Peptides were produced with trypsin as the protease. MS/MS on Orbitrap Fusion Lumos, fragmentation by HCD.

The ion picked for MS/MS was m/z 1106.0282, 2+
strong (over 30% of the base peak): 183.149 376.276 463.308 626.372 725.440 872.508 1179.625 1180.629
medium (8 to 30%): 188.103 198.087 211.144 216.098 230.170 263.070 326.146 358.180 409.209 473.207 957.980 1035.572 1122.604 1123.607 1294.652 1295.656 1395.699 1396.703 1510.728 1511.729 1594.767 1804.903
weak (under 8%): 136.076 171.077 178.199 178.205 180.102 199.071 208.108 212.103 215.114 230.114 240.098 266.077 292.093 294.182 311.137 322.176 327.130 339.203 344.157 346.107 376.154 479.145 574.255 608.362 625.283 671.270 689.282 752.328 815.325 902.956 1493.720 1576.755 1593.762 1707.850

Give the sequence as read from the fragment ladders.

Charge 2+ and m/z 1106.0282 put the neutral mass of the precursor at 2210.042 Da.

y series | from C-terminus | start H2O + H+ (19.018):
y1 376.276: +357.258 = K(+229.16)
y2 463.308: +87.032 = S
y3 626.372: +163.064 = Y
y4 725.440: +99.068 = V
y5 872.508: +147.068 = F
y6 1035.572: +163.064 = Y
y7 1122.604: +87.032 = S
y8 1179.625: +57.021 = G
y9 1294.652: +115.027 = D
y10 1395.699: +101.047 = T
y11 1510.728: +115.029 = D
Final y -> MH+: 700.32 = an open gap

b ladder from the N-terminus, baseline proton = 1.007:
b2 216.098: +215.091 = a gap, perhaps N + T, or Q + S
b3 344.157: +128.059 = Q

Across the two ladders, b 344.157 to the complement of y 1510.728: 357.17 = an open gap

Reading, N- to C-terminus: [215.091 Da]Q[357.17 Da]DTDGSYFVYSK[+229.1629] (unresolved stretches are given as masses).

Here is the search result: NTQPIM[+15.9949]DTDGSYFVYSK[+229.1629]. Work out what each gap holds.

NT accounts for the 215.091 gap (calc. 215.091).
PIM[+15.9949] accounts for the 357.17 gap (calc. 357.172).
Its calculated mass is 2210.040 Da, and the precursor gives 2210.042.

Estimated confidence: firm
Peak labels:
  136.08 Y immonium
  183.15 internal PI-CO
  188.10 a2+
  198.09 b2-H2O+
  199.07 b2-NH3+
  211.14 internal PI
  212.10 internal TQ-H2O
  216.10 b2+
  230.11 internal TQ
  230.17 intact tag
  263.07 internal M[+15.9949]D
  311.14 internal YF
  326.15 b3-H2O+
  327.13 b3-NH3+
  339.20 internal QPI
  344.16 b3+
  358.18 internal PIM[+15.9949]
  376.15 internal IM[+15.9949]D
  376.28 y1+
  463.31 y2+
  473.21 internal PIM[+15.9949]D
  479.15 internal M[+15.9949]DTD
  574.26 internal PIM[+15.9949]DT
  608.36 y3-H2O+
  626.37 y3+
  689.28 internal PIM[+15.9949]DTD
  725.44 y4+
  872.51 y5+
  1035.57 y6+
  1122.60 y7+
  1123.61 y7+ M+1
  1179.63 y8+
  1180.63 y8+ M+1
  1294.65 y9+
  1295.66 y9+ M+1
  1395.70 y10+
  1396.70 y10+ M+1
  1510.73 y11+
  1593.76 y12-CH4SO+